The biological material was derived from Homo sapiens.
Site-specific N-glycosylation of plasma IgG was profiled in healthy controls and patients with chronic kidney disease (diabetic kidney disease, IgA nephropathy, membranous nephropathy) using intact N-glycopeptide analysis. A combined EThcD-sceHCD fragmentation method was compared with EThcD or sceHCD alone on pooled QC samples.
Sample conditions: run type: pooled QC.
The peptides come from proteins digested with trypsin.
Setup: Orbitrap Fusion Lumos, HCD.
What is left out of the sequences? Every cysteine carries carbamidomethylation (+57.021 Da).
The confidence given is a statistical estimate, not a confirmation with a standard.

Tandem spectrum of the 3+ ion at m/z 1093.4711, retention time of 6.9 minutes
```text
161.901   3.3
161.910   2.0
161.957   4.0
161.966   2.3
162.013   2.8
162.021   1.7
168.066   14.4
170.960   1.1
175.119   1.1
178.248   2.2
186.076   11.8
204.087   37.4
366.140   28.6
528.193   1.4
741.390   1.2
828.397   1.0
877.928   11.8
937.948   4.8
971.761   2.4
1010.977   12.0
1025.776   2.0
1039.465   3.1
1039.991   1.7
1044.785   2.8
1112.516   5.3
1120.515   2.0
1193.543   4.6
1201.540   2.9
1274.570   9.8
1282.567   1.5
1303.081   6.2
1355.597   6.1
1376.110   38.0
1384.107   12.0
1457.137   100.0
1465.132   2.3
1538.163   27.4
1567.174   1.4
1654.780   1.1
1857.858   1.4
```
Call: none found
Measured neutral mass: 3277.391 Da